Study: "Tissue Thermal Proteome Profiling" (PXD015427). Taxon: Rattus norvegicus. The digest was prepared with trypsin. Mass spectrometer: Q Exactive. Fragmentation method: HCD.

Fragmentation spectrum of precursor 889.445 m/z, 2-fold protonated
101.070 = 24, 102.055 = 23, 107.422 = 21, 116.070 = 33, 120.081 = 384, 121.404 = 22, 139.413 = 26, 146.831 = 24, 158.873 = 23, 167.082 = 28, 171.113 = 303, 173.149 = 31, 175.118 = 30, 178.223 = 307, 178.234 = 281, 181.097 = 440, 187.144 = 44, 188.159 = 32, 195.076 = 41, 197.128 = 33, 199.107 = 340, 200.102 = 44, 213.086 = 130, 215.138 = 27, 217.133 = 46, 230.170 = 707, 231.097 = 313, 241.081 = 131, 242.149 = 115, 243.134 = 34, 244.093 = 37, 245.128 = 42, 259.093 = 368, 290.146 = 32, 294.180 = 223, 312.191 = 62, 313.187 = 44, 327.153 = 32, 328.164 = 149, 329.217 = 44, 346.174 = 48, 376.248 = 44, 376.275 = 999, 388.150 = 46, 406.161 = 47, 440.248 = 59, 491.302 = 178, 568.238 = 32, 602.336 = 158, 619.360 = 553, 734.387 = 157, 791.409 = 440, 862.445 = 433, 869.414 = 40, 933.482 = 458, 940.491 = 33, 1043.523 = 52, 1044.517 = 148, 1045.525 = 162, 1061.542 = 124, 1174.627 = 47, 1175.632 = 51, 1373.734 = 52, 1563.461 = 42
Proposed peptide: EEFPTLQAAGDQDK(+229.16) 0.99
Elemental formula: C74[13C]4H121N18[15N]O28 | Intensity explained: 82% | Bond coverage: 11 of 13 | Species: Rattus norvegicus
What each peak is: 376.275 y(1), 491.302 y(2), 619.360 y(3), 734.387 y(4), 791.409 y(5), 862.445 y(6), 933.482 y(7), 1061.542 y(8), 1174.627 y(9), 259.093 b(2), 406.161 b(3), 602.336 y(3)-NH3, 1043.523 y(8)-H2O, 241.081 b(2)-H2O, 388.150 b(3)-H2O, 102.055 a(1), 231.097 a(2), 171.113 internal PT-CO, 181.097 internal PT-H2O, 187.144 internal TL-CO, 197.128 internal TL-H2O, 199.107 internal PT, 200.102 internal QA, 215.138 internal TL, 217.133 internal FP-CO, 242.149 internal LQ, 244.093 internal DQ, 245.128 internal FP, 294.180 internal PTL-H2O, 312.191 internal PTL, 313.187 internal LQA, 328.164 internal FPT-H2O, 346.174 internal FPT, 440.248 internal PTLQ, 101.070 imm. Q, 120.081 imm. F, 230.170 cleaved tag, 1175.632 y(9) iso1